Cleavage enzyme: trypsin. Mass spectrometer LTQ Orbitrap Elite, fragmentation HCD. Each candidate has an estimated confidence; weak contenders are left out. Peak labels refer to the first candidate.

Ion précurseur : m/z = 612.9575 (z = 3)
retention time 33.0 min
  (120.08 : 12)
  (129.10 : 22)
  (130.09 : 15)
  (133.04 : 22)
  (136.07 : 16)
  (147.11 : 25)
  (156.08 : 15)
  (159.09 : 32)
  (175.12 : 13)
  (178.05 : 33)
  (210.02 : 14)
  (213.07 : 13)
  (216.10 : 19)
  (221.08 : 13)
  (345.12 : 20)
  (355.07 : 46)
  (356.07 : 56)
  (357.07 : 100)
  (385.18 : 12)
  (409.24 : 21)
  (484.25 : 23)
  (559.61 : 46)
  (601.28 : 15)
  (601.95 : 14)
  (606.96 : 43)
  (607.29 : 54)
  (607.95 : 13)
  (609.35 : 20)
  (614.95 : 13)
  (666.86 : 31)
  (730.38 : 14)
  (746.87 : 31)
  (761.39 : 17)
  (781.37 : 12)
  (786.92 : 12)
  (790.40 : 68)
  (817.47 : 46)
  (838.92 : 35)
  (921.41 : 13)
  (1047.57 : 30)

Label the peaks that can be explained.
147.11 -> y1 +K; 1047.57 -> y8; 609.35 -> y10^2 +AV; 666.86 -> y11^2 +D; 746.87 -> y12^2 +C[Carbamidomethyl]; 790.40 -> y13^2 +S; 838.92 -> y14^2 +P; 559.61 -> y14^3; 345.12 -> b3 +C[Carbamidomethyl]PS; 781.37 -> b13^2; 129.10 -> y1-H2O; 130.09 -> y1-NH3; 133.04 -> a1; 606.96 -> precursor-H2O^3; 607.29 -> precursor-NH3^3; 136.07 -> Imm-Y

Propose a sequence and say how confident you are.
{"C[Carbamidomethyl]PSC[Carbamidomethyl]DAVLYRPELEK": 0.99}